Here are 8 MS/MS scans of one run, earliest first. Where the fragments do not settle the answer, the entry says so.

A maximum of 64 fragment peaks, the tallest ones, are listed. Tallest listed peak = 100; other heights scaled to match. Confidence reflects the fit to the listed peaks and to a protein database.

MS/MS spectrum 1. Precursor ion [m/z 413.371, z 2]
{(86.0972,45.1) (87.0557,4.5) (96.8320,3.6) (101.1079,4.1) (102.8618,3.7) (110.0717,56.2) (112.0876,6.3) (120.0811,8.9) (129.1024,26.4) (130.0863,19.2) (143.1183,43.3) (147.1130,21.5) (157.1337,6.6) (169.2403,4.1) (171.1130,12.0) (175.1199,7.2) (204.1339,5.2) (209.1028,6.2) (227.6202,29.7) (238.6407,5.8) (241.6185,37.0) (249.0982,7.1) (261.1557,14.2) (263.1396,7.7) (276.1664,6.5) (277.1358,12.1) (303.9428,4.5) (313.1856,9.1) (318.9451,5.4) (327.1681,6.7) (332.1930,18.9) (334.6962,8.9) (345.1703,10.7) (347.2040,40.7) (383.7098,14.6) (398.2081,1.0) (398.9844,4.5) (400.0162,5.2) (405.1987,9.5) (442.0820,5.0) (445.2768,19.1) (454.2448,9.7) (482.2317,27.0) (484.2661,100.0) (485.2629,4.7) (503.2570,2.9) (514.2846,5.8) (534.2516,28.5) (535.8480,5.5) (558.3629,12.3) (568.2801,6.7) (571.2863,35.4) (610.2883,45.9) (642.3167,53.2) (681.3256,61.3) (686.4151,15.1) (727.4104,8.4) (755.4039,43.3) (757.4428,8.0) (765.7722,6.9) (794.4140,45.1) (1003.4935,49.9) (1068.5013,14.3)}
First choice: no confident match
Neutral mass: 824.727 Da

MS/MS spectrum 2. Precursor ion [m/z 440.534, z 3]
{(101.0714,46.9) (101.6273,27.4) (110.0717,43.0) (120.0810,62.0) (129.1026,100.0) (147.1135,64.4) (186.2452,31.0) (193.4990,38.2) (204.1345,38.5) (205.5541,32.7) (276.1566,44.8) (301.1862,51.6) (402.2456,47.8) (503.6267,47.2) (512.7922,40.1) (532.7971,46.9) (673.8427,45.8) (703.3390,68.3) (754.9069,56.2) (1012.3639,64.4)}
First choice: unassigned
Neutral mass: 1318.580 Da

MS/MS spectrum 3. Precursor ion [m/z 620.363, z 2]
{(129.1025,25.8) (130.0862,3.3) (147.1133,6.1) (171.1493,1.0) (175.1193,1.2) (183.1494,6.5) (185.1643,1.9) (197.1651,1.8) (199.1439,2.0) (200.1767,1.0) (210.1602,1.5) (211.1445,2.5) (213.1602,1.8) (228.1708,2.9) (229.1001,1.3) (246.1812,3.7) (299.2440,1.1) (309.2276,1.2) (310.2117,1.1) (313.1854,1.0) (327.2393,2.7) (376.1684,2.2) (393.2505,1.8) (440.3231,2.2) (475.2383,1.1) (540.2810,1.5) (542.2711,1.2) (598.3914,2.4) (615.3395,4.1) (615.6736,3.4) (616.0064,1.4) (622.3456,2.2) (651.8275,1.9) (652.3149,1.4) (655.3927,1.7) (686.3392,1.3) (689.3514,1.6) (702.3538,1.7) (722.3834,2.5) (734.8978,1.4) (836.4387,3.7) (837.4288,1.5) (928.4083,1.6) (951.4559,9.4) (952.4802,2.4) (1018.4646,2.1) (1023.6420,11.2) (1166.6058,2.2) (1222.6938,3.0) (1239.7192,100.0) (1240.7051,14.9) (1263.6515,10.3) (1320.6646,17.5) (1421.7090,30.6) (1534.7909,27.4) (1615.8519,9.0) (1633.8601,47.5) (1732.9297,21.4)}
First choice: unknown
Neutral mass: 1238.711 Da
Seems to contain ions of: KVVLTGPSKDNTPMFVK/3 at m/z 621.01, with 147.1133 is y1 | 228.1708 is b2 | 246.1812 is y2 | 327.2393 is b3 | 393.2505 is y3 | 440.3231 is b4 | 598.3914 is b6 | 836.4387 is y7 | 951.4559 is y8 | 1320.6646 is y12 | 1421.7090 is y13 | 1534.7909 is y14 | 1615.8519 is b15 | 1633.8601 is y15 | 1732.9297 is y16

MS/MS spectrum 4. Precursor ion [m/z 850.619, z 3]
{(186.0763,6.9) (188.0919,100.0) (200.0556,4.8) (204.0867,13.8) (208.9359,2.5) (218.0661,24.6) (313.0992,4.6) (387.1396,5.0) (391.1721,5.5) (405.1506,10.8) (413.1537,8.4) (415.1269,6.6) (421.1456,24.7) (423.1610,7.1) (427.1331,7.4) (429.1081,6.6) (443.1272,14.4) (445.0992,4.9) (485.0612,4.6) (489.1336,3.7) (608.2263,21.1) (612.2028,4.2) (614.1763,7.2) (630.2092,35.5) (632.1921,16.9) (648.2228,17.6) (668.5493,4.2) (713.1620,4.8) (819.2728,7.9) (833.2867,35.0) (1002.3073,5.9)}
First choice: no reliable match
Neutral mass: 2548.835 Da

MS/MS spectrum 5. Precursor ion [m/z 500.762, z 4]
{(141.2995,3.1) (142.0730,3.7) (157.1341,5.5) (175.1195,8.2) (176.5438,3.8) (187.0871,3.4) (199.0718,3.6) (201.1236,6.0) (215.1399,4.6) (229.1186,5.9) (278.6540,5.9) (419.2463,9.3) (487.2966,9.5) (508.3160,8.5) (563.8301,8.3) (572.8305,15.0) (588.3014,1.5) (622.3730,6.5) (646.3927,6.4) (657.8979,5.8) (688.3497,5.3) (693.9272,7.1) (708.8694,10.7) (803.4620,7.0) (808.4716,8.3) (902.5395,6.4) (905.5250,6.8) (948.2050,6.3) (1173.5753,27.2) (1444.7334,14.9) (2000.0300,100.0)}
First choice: GGAFRNVRAEDLSAHLMR
Posterior probability: 0.60
Runners-up: none
Neutral mass: 1999.019 Da
Ion assignments: 2000.0300 is prec | 1173.5753 is b11 | 1444.7334 is b14 | 419.2463 is y3 | 175.1195 is y1 | 278.6540 is y4++

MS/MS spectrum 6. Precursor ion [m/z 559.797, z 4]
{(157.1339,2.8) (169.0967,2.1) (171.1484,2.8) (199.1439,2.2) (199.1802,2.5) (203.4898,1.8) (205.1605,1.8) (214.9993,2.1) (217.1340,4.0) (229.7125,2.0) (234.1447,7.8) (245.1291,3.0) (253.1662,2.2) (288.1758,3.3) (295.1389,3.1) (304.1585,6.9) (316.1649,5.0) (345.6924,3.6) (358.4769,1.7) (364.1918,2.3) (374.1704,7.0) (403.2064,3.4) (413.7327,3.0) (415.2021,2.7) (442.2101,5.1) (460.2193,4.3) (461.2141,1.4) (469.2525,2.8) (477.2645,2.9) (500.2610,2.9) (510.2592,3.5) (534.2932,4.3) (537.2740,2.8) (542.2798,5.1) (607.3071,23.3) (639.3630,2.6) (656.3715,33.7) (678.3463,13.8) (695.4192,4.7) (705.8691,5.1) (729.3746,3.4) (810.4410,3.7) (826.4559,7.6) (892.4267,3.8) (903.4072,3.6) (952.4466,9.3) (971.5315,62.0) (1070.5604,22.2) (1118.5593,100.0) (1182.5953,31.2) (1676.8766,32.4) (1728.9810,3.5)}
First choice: ALEKRPVSADDVEMALNHIK
Posterior probability: 0.70
Runners-up: none
Neutral mass: 2235.159 Da
Ion assignments: 1182.5953 is b11 | 826.4559 is y7 | 705.8691 is b13++ | 695.4192 is b6 | 534.2932 is b10++ | 413.7327 is y7++ | 469.2525 is y8-H2O++ | 157.1339 is a2

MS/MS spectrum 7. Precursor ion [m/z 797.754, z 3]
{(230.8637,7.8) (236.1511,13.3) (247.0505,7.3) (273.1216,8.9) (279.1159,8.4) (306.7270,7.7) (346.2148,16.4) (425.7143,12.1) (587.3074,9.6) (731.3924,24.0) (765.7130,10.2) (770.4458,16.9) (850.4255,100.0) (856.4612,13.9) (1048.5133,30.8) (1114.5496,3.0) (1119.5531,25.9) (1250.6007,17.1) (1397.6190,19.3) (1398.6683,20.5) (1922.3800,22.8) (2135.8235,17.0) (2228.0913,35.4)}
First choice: not identified
Neutral mass: 2390.240 Da
Seems to contain ions of: VVFMASTEGGVEIEK/2 at m/z 798.40, with 346.2148 is b3 | 731.3924 is y7 | 1048.5133 is y10 | 1119.5531 is y11 | 1250.6007 is y12

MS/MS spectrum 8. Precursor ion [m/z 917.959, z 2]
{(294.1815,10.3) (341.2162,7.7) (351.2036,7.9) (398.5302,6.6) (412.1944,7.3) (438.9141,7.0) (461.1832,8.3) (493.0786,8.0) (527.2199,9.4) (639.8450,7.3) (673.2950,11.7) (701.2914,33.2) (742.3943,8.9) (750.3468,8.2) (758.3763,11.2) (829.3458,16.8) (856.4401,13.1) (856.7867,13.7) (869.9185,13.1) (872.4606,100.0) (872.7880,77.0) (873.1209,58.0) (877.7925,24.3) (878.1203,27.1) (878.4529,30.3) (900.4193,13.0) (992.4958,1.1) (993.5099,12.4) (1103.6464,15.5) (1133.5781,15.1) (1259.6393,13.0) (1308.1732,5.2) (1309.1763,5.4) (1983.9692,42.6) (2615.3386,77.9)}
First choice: no reliable match
Neutral mass: 1833.903 Da

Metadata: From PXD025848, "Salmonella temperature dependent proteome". Material from Salmonella enterica subsp. enterica serovar Typhimurium str. 14028S was analysed. Conditions of this sample: strain: 14028s (NCTC 12023); genotype: wild type; material: whole cell lysate; treatment: growth temperature 20 °C; medium: LB medium. Protein digestion was performed with trypsin. Instrument of acquisition: Q Exactive.